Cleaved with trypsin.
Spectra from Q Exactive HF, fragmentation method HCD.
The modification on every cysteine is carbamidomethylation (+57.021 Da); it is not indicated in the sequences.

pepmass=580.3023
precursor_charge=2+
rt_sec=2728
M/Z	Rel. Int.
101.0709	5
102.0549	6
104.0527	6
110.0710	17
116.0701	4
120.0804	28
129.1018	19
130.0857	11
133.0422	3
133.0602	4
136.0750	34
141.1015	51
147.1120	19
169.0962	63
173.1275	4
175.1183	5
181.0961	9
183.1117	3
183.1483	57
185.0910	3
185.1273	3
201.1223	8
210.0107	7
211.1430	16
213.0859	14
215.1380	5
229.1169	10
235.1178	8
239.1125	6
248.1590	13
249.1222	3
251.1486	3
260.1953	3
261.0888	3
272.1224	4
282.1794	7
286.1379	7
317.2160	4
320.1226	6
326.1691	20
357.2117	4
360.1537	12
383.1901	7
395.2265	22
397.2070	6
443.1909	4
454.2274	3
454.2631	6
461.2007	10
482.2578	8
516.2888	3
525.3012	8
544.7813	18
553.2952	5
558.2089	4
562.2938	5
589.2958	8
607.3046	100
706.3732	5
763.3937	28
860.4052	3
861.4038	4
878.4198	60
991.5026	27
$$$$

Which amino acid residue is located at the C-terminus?
Lysine (K).

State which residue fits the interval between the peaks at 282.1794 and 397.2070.
The peaks are 115.0276 apart, matching aspartate (D) with residue mass 115.0269.

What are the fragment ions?
imm(F) (120.0804); y1-H2O (129.1018); y1-NH3 (130.0857); a2 (141.1015); y1 (147.1120); b2 (169.0962); int PI-CO (183.1483); int PD-CO (185.0910); int ID-CO (201.1223); int PI (211.1430); int PD (213.0859); int ID (229.1169); y2 (248.1590); int FT (249.1222); int DGV (272.1224); b3 (282.1794); int IDG (286.1379); int PID (326.1691); int PDF (360.1537); int PIDG (383.1901); y3 (395.2265); b4 (397.2070); b5 (454.2274); int PDFT (461.2007); int PIDGV (482.2578); a6 (525.3012); y10^2+ (544.7813); b6 (553.2952); y5-H2O (589.2958); y5 (607.3046); y6 (706.3732); y7 (763.3937); y8-H2O (860.4052); y8 (878.4198); y9 (991.5026)

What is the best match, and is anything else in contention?
APIDGVPDFTK (confidence 99%)

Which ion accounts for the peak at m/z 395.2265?
m/z 395.2265 is labelled y3, which refers to the last 3 residues (FTK), charge 1+.

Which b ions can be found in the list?
b2, b3, b4, b5 and b6.